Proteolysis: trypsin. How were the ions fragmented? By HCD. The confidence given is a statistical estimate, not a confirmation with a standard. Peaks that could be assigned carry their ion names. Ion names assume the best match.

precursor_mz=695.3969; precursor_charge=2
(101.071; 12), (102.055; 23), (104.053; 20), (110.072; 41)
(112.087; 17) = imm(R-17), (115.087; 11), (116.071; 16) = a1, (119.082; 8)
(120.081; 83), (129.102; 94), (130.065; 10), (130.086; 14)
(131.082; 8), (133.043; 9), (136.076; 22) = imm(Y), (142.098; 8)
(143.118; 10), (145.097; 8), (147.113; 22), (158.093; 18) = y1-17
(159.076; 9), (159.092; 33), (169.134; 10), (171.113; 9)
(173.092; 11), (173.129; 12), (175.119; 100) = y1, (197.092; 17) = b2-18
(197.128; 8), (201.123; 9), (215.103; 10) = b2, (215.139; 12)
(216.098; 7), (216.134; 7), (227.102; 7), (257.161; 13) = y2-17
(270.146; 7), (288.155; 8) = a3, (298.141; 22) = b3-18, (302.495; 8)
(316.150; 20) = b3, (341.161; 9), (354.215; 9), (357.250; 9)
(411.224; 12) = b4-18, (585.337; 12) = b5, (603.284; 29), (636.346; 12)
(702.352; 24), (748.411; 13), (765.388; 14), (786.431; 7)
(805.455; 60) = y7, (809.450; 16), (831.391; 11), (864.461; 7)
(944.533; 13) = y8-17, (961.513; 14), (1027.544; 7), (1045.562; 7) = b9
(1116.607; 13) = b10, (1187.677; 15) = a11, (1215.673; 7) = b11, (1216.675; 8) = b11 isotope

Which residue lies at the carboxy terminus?
Arginine [R].

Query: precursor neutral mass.
A neutral mass of 1388.779 Da follows from (m/z − 1.00728) × 2.

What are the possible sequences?
[Acetyl]-TATLRPYLSAVR
Assignment confidence: high
Close rivals: none in contention

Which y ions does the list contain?
y1 and y7.

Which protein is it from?
Actin-related protein 2/3 complex subunit 4 (ARPC4, P59998), residues 2 to 13.

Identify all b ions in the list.
b2, b3, b5, b9, b10 and b11.

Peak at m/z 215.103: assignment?
m/z 215.103 is assigned as b2, that is, the first 2 residues (TA), charge 1+.